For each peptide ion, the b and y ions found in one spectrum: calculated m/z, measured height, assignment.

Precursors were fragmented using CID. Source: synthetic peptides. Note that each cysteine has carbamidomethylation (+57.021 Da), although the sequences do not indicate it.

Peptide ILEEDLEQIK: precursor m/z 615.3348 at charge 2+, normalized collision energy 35
BEGIN PEAKS
• 227.175 [20%] b2
• 260.197 [4%] y2
• 356.218 [7%] b3
• 373.208 [1%] y6^2
• 388.255 [8%] y3
• 485.261 [6%] b4
• 502.251 [6%] y8^2
• 517.298 [19%] y4
• 558.793 [11%] y9^2
• 600.288 [7%] b5
• 630.382 [10%] y5
• 713.372 [6%] b6
• 745.409 [20%] y6
• 842.414 [5%] b7
• 874.452 [32%] y7
• 970.473 [7%] b8
• 1003.494 [100%] y8
• 1083.557 [14%] b9
• 1116.578 [8%] y9
END PEAKS

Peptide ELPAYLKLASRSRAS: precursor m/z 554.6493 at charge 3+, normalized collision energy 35
BEGIN PEAKS
• 167.098 [1%] y3^2
• 177.087 [1%] y2
• 243.134 [4%] b2
• 288.664 [1%] y5^2
• 332.180 [2%] y6^2
• 333.188 [1%] y3
• 340.187 [1%] b3
• 367.699 [2%] y7^2
• 408.237 [3%] b7^2
• 411.224 [1%] b4
• 420.220 [1%] y4
• 424.241 [5%] y8^2
• 464.779 [1%] b8^2
• 488.288 [11%] y9^2
• 500.297 [1%] b9^2
• 543.813 [1%] b10^2
• 544.830 [9%] y10^2
• 574.287 [1%] b5
• 576.321 [1%] y5
• 621.864 [1%] b11^2
• 626.362 [15%] y11^2
• 661.881 [17%] y12^2
• 665.380 [1%] b12^2
• 687.371 [1%] b6
• 710.407 [100%] y13^2
• 734.390 [1%] y7
• 766.949 [1%] y14^2
• 778.949 [6%] b14^2
• 815.466 [1%] b7
• 847.474 [1%] y8
• 928.550 [1%] b8
• 999.587 [1%] b9
• 1086.619 [1%] b10
END PEAKS

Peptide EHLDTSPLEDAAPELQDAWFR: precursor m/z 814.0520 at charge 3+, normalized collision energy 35
BEGIN PEAKS
• 248.114 [1%] b4^2
• 267.109 [1%] b2
• 290.156 [1%] y4^2
• 322.187 [6%] y2
• 342.153 [1%] b6^2
• 380.193 [1%] b3
• 390.680 [1%] b7^2
• 411.698 [1%] y6^2
• 447.222 [1%] b8^2
• 468.240 [2%] y7^2
• 495.220 [1%] b4
• 508.267 [13%] y3
• 511.743 [2%] b9^2
• 569.257 [12%] b10^2
• 579.304 [7%] y4
• 581.288 [100%] y9^2
• 596.267 [13%] b5
• 604.775 [32%] b11^2
• 616.807 [15%] y10^2
• 640.294 [60%] b12^2
• 652.325 [1%] y11^2
• 683.299 [4%] b6
• 688.820 [4%] b13^2
• 694.331 [12%] y5
• 709.839 [2%] y12^2
• 753.341 [5%] b14^2
• 774.360 [2%] y13^2
• 780.352 [1%] b7
• 809.883 [1%] b15^2
• 822.389 [11%] y6
• 830.902 [1%] y14^2
• 873.913 [6%] b16^2
• 879.428 [8%] y15^2
• 893.436 [3%] b8
• 973.468 [1%] y17^2
• 1022.479 [3%] b9
• 1030.982 [1%] y18^2
• 1064.516 [3%] y8
• 1087.524 [1%] y19^2
• 1137.506 [2%] b10
• 1156.053 [1%] y20^2
• 1161.569 [77%] y9
• 1208.543 [11%] b11
• 1232.606 [6%] y10
• 1279.580 [36%] b12
• 1303.643 [1%] y11
• 1418.670 [1%] y12
• 1505.675 [1%] b14
• 1547.713 [1%] y13
• 1618.760 [1%] b15
END PEAKS